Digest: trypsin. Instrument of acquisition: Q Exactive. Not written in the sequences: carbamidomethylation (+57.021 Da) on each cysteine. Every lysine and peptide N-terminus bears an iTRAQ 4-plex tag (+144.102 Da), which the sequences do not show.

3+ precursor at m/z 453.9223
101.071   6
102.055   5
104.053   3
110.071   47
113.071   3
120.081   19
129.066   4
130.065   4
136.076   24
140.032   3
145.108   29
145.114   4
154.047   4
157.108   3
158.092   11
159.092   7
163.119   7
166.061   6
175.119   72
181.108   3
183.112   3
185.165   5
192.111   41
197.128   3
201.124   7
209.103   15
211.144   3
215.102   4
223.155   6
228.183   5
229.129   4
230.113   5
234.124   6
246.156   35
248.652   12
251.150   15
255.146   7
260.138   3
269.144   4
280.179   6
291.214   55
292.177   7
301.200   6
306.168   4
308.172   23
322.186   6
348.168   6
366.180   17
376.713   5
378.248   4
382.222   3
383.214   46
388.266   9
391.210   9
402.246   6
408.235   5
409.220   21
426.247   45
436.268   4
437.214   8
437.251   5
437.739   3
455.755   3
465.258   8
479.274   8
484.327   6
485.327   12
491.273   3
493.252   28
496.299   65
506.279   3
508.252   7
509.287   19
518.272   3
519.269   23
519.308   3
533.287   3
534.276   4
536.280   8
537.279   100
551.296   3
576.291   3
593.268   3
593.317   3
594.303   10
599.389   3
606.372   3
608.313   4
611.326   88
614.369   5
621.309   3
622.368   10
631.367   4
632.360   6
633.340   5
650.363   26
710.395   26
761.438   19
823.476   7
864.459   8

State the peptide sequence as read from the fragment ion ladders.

Neutral mass 1358.745 Da (precursor m/z 453.9223, 3+).

y-ion series, C-terminus onward, starting at 19.018 (water plus a proton):
y1 175.119: +156.101 = R
y2 246.156: +71.037 = A
y3 383.214: +137.058 = H
y4 496.299: +113.085 = L/I
y5 611.326: +115.027 = D
y6 710.395: +99.069 = V
y7 823.476: +113.081 = L/I
Subtract the last y ion from the whole peptide (MH+): 536.28 = residues not identified by this step

b ladder, read from the N-terminal end, beginning with a proton (1.007):
b1 308.172: +307.165 = Y with the terminal +144.10
b2 409.220: +101.048 = T
b3 537.279: +128.059 = Q
b4 650.363: +113.084 = L/I
b6 864.459: +214.096 = a gap that could be D + V

The peptide assignment is YTQLVDLHAR, for which the calculated mass is 1358.743 Da. The masses do not tell L from I, so that choice is not read from the ladders.

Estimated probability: 99%
Fragment ions: 101.07 is immonium Q | 110.07 is immonium H | 136.08 is immonium Y | 145.11 is tag ion | 157.11 is y1-H2O | 158.09 is y1-NH3 | 175.12 is y1 | 181.11 is int(HA-CO) | 192.11 is y3++ | 209.10 is int(HA) | 215.10 is int(VD) | 223.16 is int(LH-CO) | 229.13 is y2-NH3 | 230.11 is int(TQ) | 246.16 is y2 | 248.65 is y4++ | 251.15 is int(LH) | 280.18 is a1 | 306.17 is y5++ | 308.17 is b1 | 322.19 is int(LHA) | 366.18 is int(DLH) | 383.21 is y3 | 391.21 is b2-H2O | 409.22 is b2 | 437.21 is int(DLHA) | 479.27 is y4-NH3 | 496.30 is y4 | 509.29 is a3 | 519.27 is b3-H2O | 537.28 is b3 | 593.32 is b9++ | 594.30 is y5-NH3 | 611.33 is y5 | 622.37 is a4 | 633.34 is b4-NH3 | 650.36 is b4 | 710.40 is y6 | 823.48 is y7 | 864.46 is b6